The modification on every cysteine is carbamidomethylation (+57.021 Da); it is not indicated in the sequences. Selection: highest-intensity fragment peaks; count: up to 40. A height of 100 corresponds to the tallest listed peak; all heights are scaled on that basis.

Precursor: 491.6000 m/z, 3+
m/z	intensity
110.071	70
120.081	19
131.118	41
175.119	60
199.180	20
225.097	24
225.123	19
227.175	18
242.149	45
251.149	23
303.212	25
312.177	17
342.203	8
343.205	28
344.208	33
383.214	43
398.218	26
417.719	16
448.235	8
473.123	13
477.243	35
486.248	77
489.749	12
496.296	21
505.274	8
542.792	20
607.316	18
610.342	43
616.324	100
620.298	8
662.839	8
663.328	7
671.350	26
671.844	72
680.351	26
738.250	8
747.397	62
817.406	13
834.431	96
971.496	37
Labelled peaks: 175.119 (y1), 312.177 (y2), 383.214 (y3), 496.296 (y4), 610.342 (y5), 747.397 (y6), 834.431 (y7), 417.719 (y7^2), 971.496 (y8), 486.248 (y8^2), 542.792 (y9^2), 616.324 (y10^2), 680.351 (y11^2), 242.149 (b2), 817.406 (y7-NH3), 477.243 (y8-H2O^2), 607.316 (y10-H2O^2), 671.350 (y11-H2O^2), 671.844 (y11-NH3^2), 225.123 (b2-NH3), 225.097 (int HS), 251.149 (int LH), 398.218 (int FLH), 110.071 (Imm-H), 120.081 (Imm-F)
Top candidate: IQFLHSHNIAHR (confidence 99%)
Formula: C66H101N23O16
Precursor mass error: -1.0 ppm
Explained intensity: 80%
Cleavages seen: 11 of 11
Measured neutral mass: 1471.778 Da
Residues the ladder does not order: none

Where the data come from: Species: Homo sapiens. Fragmentation was done with HCD.